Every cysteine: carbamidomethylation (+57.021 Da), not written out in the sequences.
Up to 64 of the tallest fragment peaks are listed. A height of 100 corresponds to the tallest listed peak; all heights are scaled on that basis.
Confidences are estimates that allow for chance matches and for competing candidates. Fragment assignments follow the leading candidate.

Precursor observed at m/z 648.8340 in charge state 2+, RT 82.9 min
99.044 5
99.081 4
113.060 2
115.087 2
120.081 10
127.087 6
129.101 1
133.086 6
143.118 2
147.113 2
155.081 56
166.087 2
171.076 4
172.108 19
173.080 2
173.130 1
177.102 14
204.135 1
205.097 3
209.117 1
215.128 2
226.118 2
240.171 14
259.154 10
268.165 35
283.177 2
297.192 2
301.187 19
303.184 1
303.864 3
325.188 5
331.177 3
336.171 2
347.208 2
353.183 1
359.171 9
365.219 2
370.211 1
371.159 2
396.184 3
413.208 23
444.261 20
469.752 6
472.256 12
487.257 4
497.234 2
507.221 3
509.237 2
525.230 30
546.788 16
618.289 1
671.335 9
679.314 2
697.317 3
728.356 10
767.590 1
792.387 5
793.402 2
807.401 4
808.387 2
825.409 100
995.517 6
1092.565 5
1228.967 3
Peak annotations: y1 at 147.113; y2 at 204.135; y3 at 301.187; y7 at 671.335; y7++ at 336.171; y8 at 728.356; y9 at 825.409; y9++ at 413.208; y10++ at 469.752; y11 at 995.517; y12 at 1092.565; y12++ at 546.788; b2 at 205.097; b4 at 359.171; b5 at 472.256; y1-H2O at 129.101; y3-H2O at 283.177; y9-H2O at 807.401; y9-NH3 at 808.387; a2 at 177.102; a4 at 331.177; a5 at 444.261; int PG-CO at 127.087; int PG at 155.081; int PGL at 268.165; int GLPG at 325.188; int PGLP at 365.219; int PSGE at 371.159; int PGPSGE at 525.230; imm. F at 120.081
Possible identities:
- GFPGLPGPSGEPGK 99%
Calculated monoisotopic mass: 1295.6510 Da
Share of listed intensity explained: 78%
Bonds covered: 9 of 13

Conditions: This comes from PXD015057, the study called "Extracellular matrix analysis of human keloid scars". Sample species: Homo sapiens. Sample conditions: material: dermis (de-epithelialized skin); extract: 4 M guanidine hydrochloride (integral ECM fraction). Proteolysis: trypsin. The instrument in this experiment was Q Exactive.